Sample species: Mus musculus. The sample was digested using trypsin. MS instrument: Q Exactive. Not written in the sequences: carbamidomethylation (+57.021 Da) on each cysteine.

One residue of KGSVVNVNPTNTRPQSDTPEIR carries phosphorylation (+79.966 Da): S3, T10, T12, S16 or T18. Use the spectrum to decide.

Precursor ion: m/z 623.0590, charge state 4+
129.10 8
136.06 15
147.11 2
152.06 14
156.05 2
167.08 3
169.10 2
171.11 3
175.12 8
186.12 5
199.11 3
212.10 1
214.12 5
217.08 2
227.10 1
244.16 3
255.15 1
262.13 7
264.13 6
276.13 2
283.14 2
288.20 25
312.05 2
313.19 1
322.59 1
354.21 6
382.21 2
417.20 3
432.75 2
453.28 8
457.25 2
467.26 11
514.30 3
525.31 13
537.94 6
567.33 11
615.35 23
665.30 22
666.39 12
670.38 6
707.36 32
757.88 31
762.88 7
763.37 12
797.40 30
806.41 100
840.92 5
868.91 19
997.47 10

With the modification at S3, the peptide reads KGS(ph)VVNVNPTNTRPQSDTPEIR. Evidence: b6 at 665.30, y13++ at 757.88 and y14++ at 806.41. Fits S3. Does not fit T10. Fits S3, not T12: y12++ at 707.36, y13++ at 757.88 and y14++ at 806.41. Supporting ion data: y12++ at 707.36, y13++ at 757.88 and y14++ at 806.41. Fit: S3, not S16.

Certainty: high
Assigned peaks: 175.12 -> y1; 288.20 -> y2; 514.30 -> y4; 615.35 -> y5; 707.36 -> y12++; 757.88 -> y13++; 806.41 -> y14++; 537.94 -> y14+++; 186.12 -> b2; 276.13 -> b5++; 665.30 -> b6; 797.40 -> y14-H2O++; 169.10 -> b2-NH3; 255.15 -> b3-H3PO4; 354.21 -> b4-H3PO4; 453.28 -> b5-H3PO4; 567.33 -> b6-H3PO4; 666.39 -> b7-H3PO4; 171.11 -> internal PT-CO; 199.11 -> internal PT; 212.10 -> internal NP; 214.12 -> internal VN; 217.08 -> internal DT; 227.10 -> internal PE